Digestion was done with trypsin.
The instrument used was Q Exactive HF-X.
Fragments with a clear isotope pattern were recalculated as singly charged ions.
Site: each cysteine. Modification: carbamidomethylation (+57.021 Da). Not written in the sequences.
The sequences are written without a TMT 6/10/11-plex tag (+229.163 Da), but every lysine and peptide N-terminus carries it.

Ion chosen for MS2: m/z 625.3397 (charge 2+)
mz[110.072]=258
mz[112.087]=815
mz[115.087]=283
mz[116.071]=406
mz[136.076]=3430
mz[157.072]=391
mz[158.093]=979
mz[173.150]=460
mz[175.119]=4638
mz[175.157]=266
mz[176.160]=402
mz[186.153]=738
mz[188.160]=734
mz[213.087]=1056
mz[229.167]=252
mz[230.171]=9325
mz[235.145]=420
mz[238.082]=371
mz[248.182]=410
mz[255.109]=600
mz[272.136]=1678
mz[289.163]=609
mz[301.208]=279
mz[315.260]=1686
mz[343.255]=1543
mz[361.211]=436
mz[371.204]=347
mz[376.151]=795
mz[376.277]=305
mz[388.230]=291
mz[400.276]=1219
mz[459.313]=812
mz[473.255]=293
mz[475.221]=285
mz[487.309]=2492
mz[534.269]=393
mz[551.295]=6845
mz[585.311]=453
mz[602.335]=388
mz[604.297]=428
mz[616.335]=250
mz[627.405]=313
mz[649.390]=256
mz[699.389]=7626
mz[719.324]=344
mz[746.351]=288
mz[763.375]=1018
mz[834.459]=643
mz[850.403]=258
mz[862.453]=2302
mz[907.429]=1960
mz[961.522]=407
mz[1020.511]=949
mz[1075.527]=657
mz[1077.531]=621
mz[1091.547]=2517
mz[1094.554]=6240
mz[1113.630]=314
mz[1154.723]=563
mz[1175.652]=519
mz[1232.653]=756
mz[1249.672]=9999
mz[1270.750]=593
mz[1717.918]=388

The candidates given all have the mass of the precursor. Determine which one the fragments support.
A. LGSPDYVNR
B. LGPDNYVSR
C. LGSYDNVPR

The answer is A. Ion matches (b and y): 13 for A, 5 for B and 7 for C.

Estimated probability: 99%
Annotation:
mz,ion
112.087,imm. R-NH3
136.076,imm. Y
158.093,y(1)-NH3
175.119,y(1)
213.087,int. PD
230.171,intact tag
272.136,y(2)-NH3
289.163,y(2)
315.260,a(1)
343.255,b(1)
371.204,y(3)-NH3
376.151,int. PDY
388.230,y(3)
400.276,b(2)
459.313,a(3)
475.221,int. PDYV
487.309,b(3)
534.269,y(4)-NH3
551.295,y(4)
616.335,prec-H2O²⁺
699.389,b(5)
746.351,y(6)-NH3
763.375,y(6)
834.459,a(6)
850.403,y(7)
862.453,b(6)
907.429,y(8)
961.522,b(7)
1249.672,prec